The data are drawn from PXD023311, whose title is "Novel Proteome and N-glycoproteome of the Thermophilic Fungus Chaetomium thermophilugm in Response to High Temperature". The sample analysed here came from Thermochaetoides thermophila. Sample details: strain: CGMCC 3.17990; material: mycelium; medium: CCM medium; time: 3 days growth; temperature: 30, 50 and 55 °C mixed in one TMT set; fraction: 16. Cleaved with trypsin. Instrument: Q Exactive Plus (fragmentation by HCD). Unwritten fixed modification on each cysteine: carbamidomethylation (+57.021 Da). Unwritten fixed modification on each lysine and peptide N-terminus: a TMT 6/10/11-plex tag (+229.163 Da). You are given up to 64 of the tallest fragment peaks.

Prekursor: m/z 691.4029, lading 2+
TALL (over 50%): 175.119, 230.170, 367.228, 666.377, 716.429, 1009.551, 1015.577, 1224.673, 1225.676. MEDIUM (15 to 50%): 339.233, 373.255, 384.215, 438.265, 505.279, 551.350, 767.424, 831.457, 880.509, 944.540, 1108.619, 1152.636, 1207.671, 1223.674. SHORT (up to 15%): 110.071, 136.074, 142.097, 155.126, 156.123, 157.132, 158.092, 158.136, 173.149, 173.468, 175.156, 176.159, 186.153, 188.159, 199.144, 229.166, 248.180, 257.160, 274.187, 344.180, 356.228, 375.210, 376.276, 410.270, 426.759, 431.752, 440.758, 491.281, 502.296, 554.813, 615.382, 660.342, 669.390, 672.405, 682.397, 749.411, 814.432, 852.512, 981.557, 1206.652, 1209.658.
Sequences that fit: {"HALDTLEVVR": 0.99}
Elemental formula: C58[13C]4H105N16[15N]O18
Precursor mass error: -1.1 ppm
Matched intensity: 73%
Bond coverage: 9 of 9
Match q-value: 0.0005
Protein's organism: Chaetomium thermophilum
Order not shown by the fragments: none
Peak identities:
  110.071 imm. H
  158.092 y1-NH3
  175.119 y1
  199.144 internal VV
  230.170 whole tag
  257.160 y2-NH3
  274.187 y2
  339.233 a1
  344.180 internal TLE
  356.228 y3-NH3
  367.228 b1
  373.255 y3
  375.210 b5-H2O^2+
  384.215 b5^2+
  410.270 a2
  431.752 b6-H2O^2+
  438.265 b2
  440.758 b6^2+
  502.296 y4
  505.279 b7^2+
  551.350 b3
  554.813 b8^2+
  615.382 y5
  666.377 b4
  682.397 p-H2O^2+
  716.429 y6
  749.411 b5-H2O
  767.424 b5
  814.432 y7-NH3
  831.457 y7
  852.512 a6
  880.509 b6
  944.540 y8
  981.557 a7
  1009.551 b7
  1015.577 y9
  1108.619 b8